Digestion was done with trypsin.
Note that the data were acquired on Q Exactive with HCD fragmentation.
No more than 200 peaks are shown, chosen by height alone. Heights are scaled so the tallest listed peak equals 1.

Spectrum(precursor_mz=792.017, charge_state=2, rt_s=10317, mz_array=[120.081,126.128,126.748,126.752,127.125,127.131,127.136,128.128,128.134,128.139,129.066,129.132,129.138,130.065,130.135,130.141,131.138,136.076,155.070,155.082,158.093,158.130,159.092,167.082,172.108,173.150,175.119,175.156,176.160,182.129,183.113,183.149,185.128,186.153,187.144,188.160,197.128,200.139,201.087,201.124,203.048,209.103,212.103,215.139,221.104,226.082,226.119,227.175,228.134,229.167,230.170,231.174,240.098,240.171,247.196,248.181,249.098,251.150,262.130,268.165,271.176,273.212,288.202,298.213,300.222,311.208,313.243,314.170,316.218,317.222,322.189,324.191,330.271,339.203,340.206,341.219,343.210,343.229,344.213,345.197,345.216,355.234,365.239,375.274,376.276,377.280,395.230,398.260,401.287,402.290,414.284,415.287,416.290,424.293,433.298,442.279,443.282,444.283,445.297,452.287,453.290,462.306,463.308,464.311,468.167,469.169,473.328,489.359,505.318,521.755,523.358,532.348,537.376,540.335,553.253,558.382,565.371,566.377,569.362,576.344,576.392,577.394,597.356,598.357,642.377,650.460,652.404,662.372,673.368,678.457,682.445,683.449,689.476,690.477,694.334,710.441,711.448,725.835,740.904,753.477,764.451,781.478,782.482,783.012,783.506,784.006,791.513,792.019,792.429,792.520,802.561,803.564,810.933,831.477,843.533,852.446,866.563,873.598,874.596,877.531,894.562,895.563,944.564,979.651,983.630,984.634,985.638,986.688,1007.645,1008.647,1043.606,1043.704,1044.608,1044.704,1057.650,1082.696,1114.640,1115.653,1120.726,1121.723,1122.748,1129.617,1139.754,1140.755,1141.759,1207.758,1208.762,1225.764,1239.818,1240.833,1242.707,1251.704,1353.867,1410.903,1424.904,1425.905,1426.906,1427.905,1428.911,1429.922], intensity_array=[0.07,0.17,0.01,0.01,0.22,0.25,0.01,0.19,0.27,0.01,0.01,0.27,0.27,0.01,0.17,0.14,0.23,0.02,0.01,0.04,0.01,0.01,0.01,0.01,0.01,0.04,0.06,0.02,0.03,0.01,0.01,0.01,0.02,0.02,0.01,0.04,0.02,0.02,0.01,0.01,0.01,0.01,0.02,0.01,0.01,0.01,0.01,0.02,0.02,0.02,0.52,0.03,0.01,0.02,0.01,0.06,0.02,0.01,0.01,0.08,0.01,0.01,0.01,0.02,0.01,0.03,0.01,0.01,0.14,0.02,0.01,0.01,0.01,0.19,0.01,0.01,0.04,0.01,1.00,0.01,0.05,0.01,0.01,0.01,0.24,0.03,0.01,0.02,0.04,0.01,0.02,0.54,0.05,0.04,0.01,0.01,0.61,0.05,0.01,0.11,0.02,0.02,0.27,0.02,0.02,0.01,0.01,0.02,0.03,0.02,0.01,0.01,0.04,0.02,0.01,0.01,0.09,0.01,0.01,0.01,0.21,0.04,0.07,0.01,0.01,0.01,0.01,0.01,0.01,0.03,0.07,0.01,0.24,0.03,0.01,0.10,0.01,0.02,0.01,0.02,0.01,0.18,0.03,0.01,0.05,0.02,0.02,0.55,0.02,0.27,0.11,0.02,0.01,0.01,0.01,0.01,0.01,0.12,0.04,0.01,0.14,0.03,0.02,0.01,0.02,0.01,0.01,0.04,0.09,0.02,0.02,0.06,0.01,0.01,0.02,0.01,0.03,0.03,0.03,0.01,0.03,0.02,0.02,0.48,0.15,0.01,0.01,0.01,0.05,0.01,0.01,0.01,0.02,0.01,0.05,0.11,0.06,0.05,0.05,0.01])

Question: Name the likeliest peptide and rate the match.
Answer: (+229.16)-NVPGLAILLSK(+229.16), probability 99%

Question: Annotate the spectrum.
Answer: tag reporter at 126.13, tag reporter at 127.13, tag reporter at 127.13, tag reporter at 127.14, tag reporter at 128.13, tag reporter at 128.13, tag reporter at 128.14, tag reporter at 129.13, tag reporter at 129.14, tag reporter at 130.14, tag reporter at 130.14, tag reporter at 131.14, internal PG at 155.08, internal LS-H2O at 183.11, internal LA at 185.13, internal VP at 197.13, internal LS at 201.12, internal IL at 227.18, intact tag at 230.17, intact tag isotope at 231.17, internal PGL at 268.17, internal LAI at 298.21, a1 at 316.22, a1 isotope at 317.22, internal PGLA at 339.20, internal PGLA isotope at 340.21, b1 at 344.21, b1 isotope at 345.22, internal GLAI at 355.23, y1 at 376.28, y1 isotope at 377.28, a2 at 415.29, a2 isotope at 416.29, b2 at 443.28, b2 isotope at 444.28, y2-H2O at 445.30, internal PGLAI at 452.29, internal PGLAI isotope at 453.29, y2 at 463.31, y2 isotope at 464.31, b3 at 540.34, y3-H2O at 558.38, internal PGLAIL at 565.37, internal PGLAIL isotope at 566.38, a4 at 569.36, y3 at 576.39, y3 isotope at 577.39, b4 at 597.36, b4 isotope at 598.36, a5 at 682.45, a5 isotope at 683.45, y4 at 689.48, y4 isotope at 690.48, b5 at 710.44, b5 isotope at 711.45, a6 at 753.48, b6-NH3 at 764.45, b6 at 781.48, b6 isotope at 782.48, prec-H2O++ at 783.01, prec-NH3++ at 783.51, prec-NH3++ isotope at 784.01, prec++ at 792.02, prec++ isotope at 792.52, y5 at 802.56, y5 isotope at 803.56, a7 at 866.56, y6 at 873.60, y6 isotope at 874.60, b7-NH3 at 877.53, b7 at 894.56, b7 isotope at 895.56, a8 at 979.65, y7 at 986.69, b8 at 1007.65, b8 isotope at 1008.65, y8 at 1043.70, y8 isotope at 1044.70, b9 at 1120.73, b9 isotope at 1121.72, y9-H2O at 1122.75, y9 at 1140.76, y9 isotope at 1141.76, b10 at 1207.76, b10 isotope at 1208.76, y10 at 1239.82

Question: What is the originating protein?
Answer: Ribonuclease P protein subunit p25 (RPP25, Q9BUL9), residues 131 to 141.

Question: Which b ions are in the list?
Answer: b1, b2, b3, b4, b5, b6, b7, b8, b9 and b10.